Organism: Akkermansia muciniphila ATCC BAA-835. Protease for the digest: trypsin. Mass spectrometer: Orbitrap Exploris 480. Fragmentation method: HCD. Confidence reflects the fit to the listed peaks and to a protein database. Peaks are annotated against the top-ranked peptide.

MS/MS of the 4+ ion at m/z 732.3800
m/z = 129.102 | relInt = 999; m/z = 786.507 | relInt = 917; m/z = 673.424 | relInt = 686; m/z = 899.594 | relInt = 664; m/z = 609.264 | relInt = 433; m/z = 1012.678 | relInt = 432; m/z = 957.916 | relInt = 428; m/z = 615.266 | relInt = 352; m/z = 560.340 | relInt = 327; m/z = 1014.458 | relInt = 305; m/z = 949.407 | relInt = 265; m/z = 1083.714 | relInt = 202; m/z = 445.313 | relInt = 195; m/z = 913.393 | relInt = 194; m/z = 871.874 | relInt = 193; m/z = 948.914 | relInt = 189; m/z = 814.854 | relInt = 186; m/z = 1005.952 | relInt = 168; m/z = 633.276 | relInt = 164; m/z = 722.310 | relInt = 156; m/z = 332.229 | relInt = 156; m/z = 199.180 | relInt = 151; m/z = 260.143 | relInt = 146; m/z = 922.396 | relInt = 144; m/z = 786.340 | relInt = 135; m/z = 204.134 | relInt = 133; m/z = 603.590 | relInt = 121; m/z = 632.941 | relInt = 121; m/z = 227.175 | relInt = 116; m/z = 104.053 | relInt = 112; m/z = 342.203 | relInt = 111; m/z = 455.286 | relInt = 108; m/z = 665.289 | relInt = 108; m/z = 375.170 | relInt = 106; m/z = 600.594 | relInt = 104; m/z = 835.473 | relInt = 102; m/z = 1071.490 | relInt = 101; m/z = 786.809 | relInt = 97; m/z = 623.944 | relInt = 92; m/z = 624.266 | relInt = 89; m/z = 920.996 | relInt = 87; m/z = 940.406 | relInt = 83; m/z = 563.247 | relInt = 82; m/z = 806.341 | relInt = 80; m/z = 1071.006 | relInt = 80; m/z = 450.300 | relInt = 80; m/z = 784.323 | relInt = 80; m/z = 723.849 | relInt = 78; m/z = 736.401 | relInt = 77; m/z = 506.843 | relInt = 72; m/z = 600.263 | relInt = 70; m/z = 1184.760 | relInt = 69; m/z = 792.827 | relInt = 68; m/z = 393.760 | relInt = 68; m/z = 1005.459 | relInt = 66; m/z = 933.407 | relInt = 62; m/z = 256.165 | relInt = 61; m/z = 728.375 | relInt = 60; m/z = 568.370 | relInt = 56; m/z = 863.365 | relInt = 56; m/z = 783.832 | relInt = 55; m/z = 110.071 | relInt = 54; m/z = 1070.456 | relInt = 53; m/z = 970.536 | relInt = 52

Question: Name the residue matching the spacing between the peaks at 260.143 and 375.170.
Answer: For a gap of 115.027, the match is aspartate (D), with residue mass 115.027.

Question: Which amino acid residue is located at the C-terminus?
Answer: Lysine (K).

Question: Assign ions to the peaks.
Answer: y2 204.13, y3 332.23, y4 445.31, y5 560.34, y6 673.42, y7 786.51, y7++ 393.76, y8 899.59, y8++ 450.30, y9 1012.68, y9++ 506.84, y10 1083.71, y11 1184.76, b2 260.14, b3 375.17, b5 563.25, b10 1070.46, b13++ 665.29, b14++ 722.31, b15++ 786.34, b16++ 814.85, b17++ 871.87, b18++ 922.40, b18+++ 615.27, b19++ 957.92, b20++ 1014.46, b21++ 1071.01, y1-H2O 129.10, b16-NH3++ 806.34, b17-NH3++ 863.37, b18-H2O++ 913.39, b19-H2O++ 948.91, b19-NH3++ 949.41, b20-H2O++ 1005.46, b20-NH3++ 1005.95, int. LI-CO 199.18, int. LI 227.18, int. LID 342.20, int. ILID 455.29, Imm-M 104.05, Imm-H 110.07

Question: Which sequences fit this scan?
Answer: MKDTSPSADHSTANQGNTALILIDLKGK [0.99]